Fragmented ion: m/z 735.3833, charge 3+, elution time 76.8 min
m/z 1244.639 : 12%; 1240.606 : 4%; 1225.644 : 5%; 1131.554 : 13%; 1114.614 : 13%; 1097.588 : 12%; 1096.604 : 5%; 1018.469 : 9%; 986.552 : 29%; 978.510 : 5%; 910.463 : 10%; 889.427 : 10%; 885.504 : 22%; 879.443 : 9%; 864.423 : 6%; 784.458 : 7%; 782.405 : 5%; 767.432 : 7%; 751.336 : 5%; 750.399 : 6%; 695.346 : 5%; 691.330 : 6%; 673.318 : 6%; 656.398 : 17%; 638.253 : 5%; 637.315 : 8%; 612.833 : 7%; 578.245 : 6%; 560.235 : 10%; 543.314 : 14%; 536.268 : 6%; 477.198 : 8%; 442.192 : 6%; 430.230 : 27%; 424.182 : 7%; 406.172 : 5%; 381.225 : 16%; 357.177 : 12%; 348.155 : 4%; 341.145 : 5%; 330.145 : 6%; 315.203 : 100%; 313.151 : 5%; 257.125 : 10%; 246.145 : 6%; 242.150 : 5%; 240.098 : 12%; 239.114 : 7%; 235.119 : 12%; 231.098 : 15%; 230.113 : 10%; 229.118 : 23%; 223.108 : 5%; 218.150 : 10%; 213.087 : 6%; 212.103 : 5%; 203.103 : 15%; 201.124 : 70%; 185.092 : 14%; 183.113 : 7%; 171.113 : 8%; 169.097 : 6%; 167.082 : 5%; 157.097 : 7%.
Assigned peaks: {"y3+": 381.225, "y6+": 695.346, "y8+": 889.427, "y9+": 1018.469, "y10+": 1131.554, "y11+": 1244.639, "b2+": 171.113}
Possible identities:
- LGVPSYETIIIEGHNAEPHK	90%
Calculated mass: 2203.1273 Da
Explained intensity: 10%
Bonds covered: 7 of 19
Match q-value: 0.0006
Protein match: FMN-dependent NADH:quinone oxidoreductase (azoR, Q932K5)
Residues: 170-189
Peptide ends: one end was not made by the enzyme

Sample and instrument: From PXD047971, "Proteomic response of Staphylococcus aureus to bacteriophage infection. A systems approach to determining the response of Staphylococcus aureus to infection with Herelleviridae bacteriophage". organism=Staphylococcus aureus. Conditions of this sample: strain: SA191REV (sequence type 239); material: cells; medium: LB. Protease for the digest: trypsin. Spectrometer: Q Exactive HF.